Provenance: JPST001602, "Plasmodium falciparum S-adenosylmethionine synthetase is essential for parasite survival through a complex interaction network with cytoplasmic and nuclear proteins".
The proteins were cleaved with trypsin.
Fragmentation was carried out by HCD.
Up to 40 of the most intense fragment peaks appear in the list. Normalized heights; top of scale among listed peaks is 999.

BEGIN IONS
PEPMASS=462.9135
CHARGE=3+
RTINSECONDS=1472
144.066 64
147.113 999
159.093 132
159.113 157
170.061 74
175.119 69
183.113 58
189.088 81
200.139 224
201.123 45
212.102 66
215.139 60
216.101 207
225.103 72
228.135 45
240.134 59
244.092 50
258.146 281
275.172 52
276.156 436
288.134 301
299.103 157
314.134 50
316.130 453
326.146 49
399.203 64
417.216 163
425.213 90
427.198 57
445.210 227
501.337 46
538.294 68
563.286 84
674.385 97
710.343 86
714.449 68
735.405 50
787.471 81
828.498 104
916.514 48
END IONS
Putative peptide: NINEEIEELKR, fairly high
Theoretical neutral mass: 1385.7151 Da; Precursor mass error: +2.6 ppm; Bond coverage: 5 of 10; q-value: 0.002
Peak identities: 175.119 is y1 | 200.139 is a2 | 228.135 is b2 | 674.385 is y5 | 787.471 is y6 | 916.514 is y7